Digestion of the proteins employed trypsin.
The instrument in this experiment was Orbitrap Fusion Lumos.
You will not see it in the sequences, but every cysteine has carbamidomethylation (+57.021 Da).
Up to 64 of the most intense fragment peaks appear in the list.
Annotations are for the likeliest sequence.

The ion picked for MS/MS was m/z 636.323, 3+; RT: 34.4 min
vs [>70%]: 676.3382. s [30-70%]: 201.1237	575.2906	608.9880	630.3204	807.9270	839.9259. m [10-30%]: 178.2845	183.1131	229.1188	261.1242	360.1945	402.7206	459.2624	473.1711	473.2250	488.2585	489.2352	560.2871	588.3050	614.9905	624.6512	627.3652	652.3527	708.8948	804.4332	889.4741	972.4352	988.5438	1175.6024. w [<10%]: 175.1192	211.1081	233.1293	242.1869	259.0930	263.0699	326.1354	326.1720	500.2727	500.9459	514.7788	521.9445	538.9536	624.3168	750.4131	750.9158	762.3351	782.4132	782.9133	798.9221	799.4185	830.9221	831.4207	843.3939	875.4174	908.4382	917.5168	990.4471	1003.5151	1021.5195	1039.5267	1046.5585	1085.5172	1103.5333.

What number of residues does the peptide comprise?
It has 16 residues.

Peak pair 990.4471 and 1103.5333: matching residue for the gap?
gap=113.0862; residue=leucine or isoleucine (L/I); residue mass=113.0841

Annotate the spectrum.
- 175.1192: y1 +R
- 488.2585: y4 +QGQ
- 575.2906: y5 +S
- 676.3382: y6 +T
- 804.4332: y7 +K
- 402.7206: y7++
- 917.5168: y8 +L
- 459.2624: y8++
- 1046.5585: y9 +E
- 1175.6024: y10 +E
- 588.3050: y10++
- 652.3527: y11++ +K
- 708.8948: y12++ +L
- 782.4132: y13++ +M[Oxidation]
- 521.9445: y13+++
- 839.9259: y14++ +D
- 560.2871: y14+++
- 229.1188: b2 +EV
- 990.4471: b8
- 1103.5333: b9 +L
- 514.7788: y9-H2O++
- 750.4131: y13-CH4SO++
- 807.9270: y14-CH4SO++
- 830.9221: y14-H2O++
- 831.4207: y14-NH3++
- 211.1081: b2-H2O
- 326.1354: b3-H2O
- 473.1711: b4-H2O
- 843.3939: b7-H2O
- 972.4352: b8-H2O
- 1039.5267: b9-CH4SO
- 1085.5172: b9-H2O
- 201.1237: a2
- 614.9905: precursor-CH4SO+++
- 630.3204: precursor-H2O+++
- 242.1869: internal LK
- 259.0930: internal EE
- 263.0699: internal DM[Oxidation]
- 500.2727: internal LKEE
- 750.9158: y13-CH4SO++ 13C
- 782.9133: y13++ 13C

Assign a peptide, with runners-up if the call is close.
1. EVDM[Oxidation]LKEELKTSQGQR: confident, 99%